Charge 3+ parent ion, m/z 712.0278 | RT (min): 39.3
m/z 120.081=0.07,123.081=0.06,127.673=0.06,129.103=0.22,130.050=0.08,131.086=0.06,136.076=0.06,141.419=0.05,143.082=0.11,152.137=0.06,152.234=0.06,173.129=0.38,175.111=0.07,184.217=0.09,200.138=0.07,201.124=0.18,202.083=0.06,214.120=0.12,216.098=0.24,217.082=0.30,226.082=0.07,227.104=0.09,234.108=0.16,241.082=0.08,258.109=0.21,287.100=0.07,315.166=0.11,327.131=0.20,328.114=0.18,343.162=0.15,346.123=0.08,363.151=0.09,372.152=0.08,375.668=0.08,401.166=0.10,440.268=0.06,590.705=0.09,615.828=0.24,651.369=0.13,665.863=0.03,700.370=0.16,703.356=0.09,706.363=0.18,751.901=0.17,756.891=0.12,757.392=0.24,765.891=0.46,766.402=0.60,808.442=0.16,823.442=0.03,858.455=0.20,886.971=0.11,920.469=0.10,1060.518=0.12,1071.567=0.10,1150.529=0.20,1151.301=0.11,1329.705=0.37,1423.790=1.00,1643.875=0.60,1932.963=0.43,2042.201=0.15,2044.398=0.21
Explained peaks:
F immonium: 120.081
b2: 143.082
b3: 214.120
y2-18: 216.098
y2-17: 217.082
y2: 234.108
int. GEA: 258.109
a4: 315.166
b4: 343.162
y3-17: 346.123
y3: 363.151
int. QEN: 372.152
b12(2+): 615.828
b14-17(2+): 700.370
p-17(3+): 706.363
b15-18(2+): 756.891
b15-17(2+): 757.392
b15(2+): 765.891
b13: 1329.705
b16: 1643.875
Plausible peptides:
1) AAAEKFKVQGEAVSNIQENT - 90%
Modified residues: none
Chemical formula: C91H148N26O33
Calculated mass: 2133.0702 Da
Error: -4.0 ppm
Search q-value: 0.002

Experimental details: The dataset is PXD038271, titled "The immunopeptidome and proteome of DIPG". Derived from Homo sapiens. No protease was used to prepare these peptides.